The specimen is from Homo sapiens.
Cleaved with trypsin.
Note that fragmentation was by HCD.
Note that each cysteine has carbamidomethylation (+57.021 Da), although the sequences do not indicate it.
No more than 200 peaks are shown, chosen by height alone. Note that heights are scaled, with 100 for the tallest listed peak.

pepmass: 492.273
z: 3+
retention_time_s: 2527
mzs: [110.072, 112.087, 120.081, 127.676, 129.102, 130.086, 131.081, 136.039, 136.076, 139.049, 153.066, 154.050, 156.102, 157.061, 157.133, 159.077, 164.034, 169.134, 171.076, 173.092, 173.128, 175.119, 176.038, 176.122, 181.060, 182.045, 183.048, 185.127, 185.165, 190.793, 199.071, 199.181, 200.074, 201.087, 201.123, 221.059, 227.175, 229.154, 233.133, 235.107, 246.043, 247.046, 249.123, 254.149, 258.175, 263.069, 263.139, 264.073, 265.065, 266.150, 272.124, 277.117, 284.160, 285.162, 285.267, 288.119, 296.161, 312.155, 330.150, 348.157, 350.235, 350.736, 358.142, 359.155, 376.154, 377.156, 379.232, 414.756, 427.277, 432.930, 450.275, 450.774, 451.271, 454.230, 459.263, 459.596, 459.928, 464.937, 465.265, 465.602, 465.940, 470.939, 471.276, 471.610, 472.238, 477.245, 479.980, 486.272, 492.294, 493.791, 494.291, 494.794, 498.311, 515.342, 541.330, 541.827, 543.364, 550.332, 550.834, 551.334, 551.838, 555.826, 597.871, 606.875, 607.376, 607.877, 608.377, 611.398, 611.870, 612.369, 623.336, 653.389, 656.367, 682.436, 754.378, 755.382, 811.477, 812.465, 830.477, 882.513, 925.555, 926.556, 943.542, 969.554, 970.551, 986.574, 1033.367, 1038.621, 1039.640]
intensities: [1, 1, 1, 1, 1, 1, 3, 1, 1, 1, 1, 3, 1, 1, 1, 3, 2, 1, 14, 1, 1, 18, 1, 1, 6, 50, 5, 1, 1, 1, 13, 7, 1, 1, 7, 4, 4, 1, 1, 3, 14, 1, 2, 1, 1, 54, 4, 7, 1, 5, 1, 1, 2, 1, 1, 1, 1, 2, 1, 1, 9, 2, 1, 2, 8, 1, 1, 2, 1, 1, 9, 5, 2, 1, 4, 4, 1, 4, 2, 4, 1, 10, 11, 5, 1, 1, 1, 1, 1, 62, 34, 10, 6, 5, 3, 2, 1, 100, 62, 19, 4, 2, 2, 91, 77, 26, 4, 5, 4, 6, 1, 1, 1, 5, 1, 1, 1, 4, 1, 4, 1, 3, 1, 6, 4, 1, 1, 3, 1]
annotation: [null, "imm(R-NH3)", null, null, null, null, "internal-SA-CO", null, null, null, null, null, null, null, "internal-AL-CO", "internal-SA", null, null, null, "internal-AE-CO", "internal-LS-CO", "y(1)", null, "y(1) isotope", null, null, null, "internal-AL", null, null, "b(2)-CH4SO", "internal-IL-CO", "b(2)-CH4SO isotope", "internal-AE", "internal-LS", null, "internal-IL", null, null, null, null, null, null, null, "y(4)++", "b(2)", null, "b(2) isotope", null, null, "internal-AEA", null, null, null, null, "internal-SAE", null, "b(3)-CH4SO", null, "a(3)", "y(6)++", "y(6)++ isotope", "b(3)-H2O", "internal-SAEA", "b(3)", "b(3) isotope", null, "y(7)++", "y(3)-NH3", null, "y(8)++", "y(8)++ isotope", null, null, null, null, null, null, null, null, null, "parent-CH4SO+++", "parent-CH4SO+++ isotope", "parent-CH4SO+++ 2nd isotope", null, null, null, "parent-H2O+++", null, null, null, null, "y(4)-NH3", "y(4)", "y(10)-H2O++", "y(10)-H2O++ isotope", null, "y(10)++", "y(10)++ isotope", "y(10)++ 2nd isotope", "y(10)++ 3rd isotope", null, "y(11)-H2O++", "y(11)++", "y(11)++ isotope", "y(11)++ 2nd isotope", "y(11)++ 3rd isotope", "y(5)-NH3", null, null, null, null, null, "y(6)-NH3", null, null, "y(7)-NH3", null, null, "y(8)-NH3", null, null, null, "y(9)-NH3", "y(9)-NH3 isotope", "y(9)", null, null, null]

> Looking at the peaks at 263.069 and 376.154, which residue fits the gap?
A residue mass of 113.084, that of leucine or isoleucine (L/I), matches the observed gap of 113.085.

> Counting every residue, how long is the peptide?
Length: 13 residues.

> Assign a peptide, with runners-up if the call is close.
- DM(ox)ILSAEALALRR, probability 0.99